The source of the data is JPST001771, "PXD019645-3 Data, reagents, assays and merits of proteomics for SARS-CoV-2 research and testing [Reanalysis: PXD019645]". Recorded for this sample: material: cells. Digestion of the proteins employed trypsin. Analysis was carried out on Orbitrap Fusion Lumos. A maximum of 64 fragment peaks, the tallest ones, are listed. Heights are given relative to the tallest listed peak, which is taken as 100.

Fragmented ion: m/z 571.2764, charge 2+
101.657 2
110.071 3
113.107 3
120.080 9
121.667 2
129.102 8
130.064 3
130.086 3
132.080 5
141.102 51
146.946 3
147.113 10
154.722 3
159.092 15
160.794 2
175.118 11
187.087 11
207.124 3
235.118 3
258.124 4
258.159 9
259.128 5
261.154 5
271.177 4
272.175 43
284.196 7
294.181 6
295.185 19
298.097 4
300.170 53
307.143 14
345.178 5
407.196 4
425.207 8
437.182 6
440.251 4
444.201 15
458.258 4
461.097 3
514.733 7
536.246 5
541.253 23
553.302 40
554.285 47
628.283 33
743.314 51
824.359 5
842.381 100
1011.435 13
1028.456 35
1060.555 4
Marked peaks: {"y1 +K": 147.11, "y2 +C(+57.02)": 307.14, "y3 +H": 444.20, "y4 +P": 541.25, "y5 +S": 628.28, "y6 +D": 743.31, "y7 +V": 842.38, "y8 +W": 1028.46, "y8++": 514.73, "b2 +IW": 300.17, "y1-H2O": 129.10, "y1-NH3": 130.09, "y8-NH3": 1011.44, "a2": 272.18, "int(PH-CO)": 207.12, "int(PH)": 235.12, "int(HC(+57.02))": 298.10, "immonium H": 110.07, "immonium W": 159.09}
Proposed peptide: IWVDSPHC(+57.02)K (near certain)
Error: -0.3 ppm; Intensity explained: 59%; Backbone bonds with an ion: 8 of 8; Measured neutral mass: 1140.538 Da